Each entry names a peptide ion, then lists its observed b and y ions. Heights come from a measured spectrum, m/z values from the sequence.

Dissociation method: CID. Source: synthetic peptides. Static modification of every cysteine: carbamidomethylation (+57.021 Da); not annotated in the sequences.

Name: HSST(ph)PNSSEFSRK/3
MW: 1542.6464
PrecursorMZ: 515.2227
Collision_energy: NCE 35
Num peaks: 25
225.098 8 b2+
269.161 5 y4++
295.602 1 b5++
303.214 4 y2+
312.130 1 b3+
333.682 2 y5++
352.624 4 b6++
377.198 24 y6++
390.246 7 y3+
396.140 12 b7++
420.714 14 y7++
439.656 1 b8++
477.736 2 y8++
493.144 10 b4+
526.262 100 y9++
537.314 15 y4+
590.197 1 b5+
660.285 8 y11++
666.357 11 y5+
699.278 10 b12++
704.240 27 b6+
753.389 8 y6+
791.272 2 b7+
840.421 7 y7+
1007.347 1 b9+

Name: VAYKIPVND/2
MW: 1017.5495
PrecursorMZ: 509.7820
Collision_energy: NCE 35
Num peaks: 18
171.113 22 b2+
248.088 20 y2+
334.176 5 b3+
347.156 1 y3+
386.242 2 b7++
424.729 15 y7++
443.263 35 b8++
444.209 65 y4+
460.248 3 y8++
462.271 14 b4+
557.293 15 y5+
575.355 43 b5+
672.408 2 b6+
685.388 12 y6+
771.476 41 b7+
848.451 100 y7+
885.519 4 b8+
919.488 9 y8+

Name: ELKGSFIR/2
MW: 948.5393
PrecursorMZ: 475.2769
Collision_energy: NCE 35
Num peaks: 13
175.119 11 y1+
243.134 3 b2+
288.203 3 y2+
354.214 62 y6++
371.229 2 b3+
410.756 100 y7++
428.250 1 b4+
435.271 8 y3+
522.303 11 y4+
579.325 92 y5+
707.420 19 y6+
775.435 2 b7+
820.504 1 y7+

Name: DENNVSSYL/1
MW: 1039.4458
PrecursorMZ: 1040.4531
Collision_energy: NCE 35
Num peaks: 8
473.163 7 b4+
568.298 2 y5+
572.231 54 b5+
659.263 12 b6+
682.341 3 y6+
746.295 17 b7+
796.384 5 y7+
909.358 100 b8+

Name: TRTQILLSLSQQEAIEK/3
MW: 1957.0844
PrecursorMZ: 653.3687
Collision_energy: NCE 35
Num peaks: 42
244.135 2 b4++
258.156 10 b2+
276.155 25 y2+
295.163 1 y5++
300.677 3 b5++
357.219 7 b6++
359.204 23 b3+
389.239 34 y3+
413.761 13 b7++
423.222 5 y7++
457.277 18 b8++
460.277 27 y4+
466.738 26 y8++
487.262 6 b4+
513.819 24 b9++
523.280 20 y9++
557.335 28 b10++
566.796 18 y10++
589.319 39 y5+
600.346 47 b5+
621.364 61 b11++
623.338 16 y11++
679.880 5 y12++
685.394 50 b12++
713.430 16 b6+
717.378 69 y6+
736.422 5 y13++
749.915 42 b13++
785.433 72 b14++
800.451 12 y14++
826.515 23 b7+
841.975 67 b15++
845.436 38 y7+
850.975 2 y15++
906.497 100 b16++
913.547 18 b8+
929.026 2 y16++
932.468 87 y8+
1026.631 14 b9+
1045.552 13 y9+
1113.663 4 b10+
1132.584 12 y10+

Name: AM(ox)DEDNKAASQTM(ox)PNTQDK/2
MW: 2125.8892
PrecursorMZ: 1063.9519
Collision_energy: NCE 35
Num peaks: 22
578.176 29 b5+
692.219 6 b6+
702.342 100 y6+
775.367 53 y14++
820.314 18 b7+
832.881 12 y15++
849.377 18 y7+
891.351 29 b8+
897.402 29 y16++
950.425 24 y8+
954.916 18 y17++
962.388 47 b9+
990.899 41 b18++
1078.483 12 y9+
1165.515 53 y10+
1177.479 18 b11+
1236.552 41 y11+
1278.527 12 b12+
1307.590 47 y12+
1425.562 65 b13+
1435.685 12 y13+
1549.728 29 y14+

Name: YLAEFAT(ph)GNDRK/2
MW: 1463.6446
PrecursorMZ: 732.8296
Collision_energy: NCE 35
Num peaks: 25
277.155 25 b2+
303.214 40 y2+
348.192 15 b3+
385.663 1 y6++
418.241 3 y3+
477.234 17 b4+
494.716 7 y8++
532.284 6 y4+
559.237 4 y9++
589.305 100 y5+
594.756 58 y10++
624.303 12 b5+
651.298 10 y11++
659.777 3 b11++
695.340 16 b6+
770.319 12 y6+
841.356 17 y7+
876.354 3 b7+
933.375 1 b8+
988.425 21 y8+
1047.418 3 b9+
1117.467 6 y9+
1162.445 24 b10+
1188.505 10 y10+
1318.546 5 b11+

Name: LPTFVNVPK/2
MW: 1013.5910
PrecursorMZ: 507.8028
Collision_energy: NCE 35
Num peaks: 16
211.144 7 b2+
244.166 9 y2+
312.192 3 b3+
343.234 2 y3+
352.211 3 y6++
402.734 6 y7++
451.261 100 y8++
457.277 5 y4+
459.260 2 b4+
556.345 16 y5+
558.329 1 b5+
672.372 1 b6+
703.414 14 y6+
771.440 7 b7+
804.461 32 y7+
901.514 6 y8+

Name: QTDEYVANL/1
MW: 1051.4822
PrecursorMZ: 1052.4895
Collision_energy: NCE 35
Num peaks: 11
345.140 9 b3+
416.250 11 y4+
474.183 9 b4+
579.314 16 y5+
637.246 43 b5+
708.356 21 y6+
736.315 100 b6+
807.352 88 b7+
823.383 7 y7+
921.395 95 b8+
924.431 4 y8+